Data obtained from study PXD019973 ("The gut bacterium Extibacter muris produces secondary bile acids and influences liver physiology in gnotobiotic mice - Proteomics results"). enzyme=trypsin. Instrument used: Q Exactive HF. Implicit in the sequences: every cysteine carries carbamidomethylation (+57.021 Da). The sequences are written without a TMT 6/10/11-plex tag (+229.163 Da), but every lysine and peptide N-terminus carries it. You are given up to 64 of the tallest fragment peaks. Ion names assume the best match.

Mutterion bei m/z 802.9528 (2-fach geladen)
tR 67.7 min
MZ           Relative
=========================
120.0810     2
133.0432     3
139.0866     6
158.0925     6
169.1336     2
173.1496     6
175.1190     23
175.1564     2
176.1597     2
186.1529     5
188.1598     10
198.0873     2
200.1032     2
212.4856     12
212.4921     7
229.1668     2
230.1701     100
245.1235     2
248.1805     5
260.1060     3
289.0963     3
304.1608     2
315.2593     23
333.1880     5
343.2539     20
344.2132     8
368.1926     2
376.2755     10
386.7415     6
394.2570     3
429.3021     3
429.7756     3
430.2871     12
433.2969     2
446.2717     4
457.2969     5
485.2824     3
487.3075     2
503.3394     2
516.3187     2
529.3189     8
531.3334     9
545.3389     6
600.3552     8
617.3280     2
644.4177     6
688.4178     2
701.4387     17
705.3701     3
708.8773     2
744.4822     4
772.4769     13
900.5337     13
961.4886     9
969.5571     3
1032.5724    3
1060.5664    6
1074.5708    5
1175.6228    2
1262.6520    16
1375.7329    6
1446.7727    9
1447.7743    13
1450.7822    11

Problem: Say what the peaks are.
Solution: 230.1701 [cleaved tag], 315.2593 [a1], 175.1190 [y1], 343.2539 [b1], 701.4387 [b5], 1262.6520 [y12], 900.5337 [b7], 772.4769 [b6], 430.2871 [b2], 961.4886 [y9], 531.3334 [b3], 1060.5664 [b8], 158.0925 [y1-NH3], 545.3389 [y5], 644.4177 [b4], 333.1880 [y3], 1074.5708 [y10], 446.2717 [y4], 744.4822 [a6], 133.0432 [immonium C(cam)], 289.0963 [int QC], 1032.5724 [a8], 260.1060 [int CV], 705.3701 [y6], 245.1235 [y2-NH3], 503.3394 [a3], 1175.6228 [y11], 200.1032 [int AQ]

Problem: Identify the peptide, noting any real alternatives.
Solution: LSTLGAQCVIASR
Posterior probability: 99%
Next best: none in contention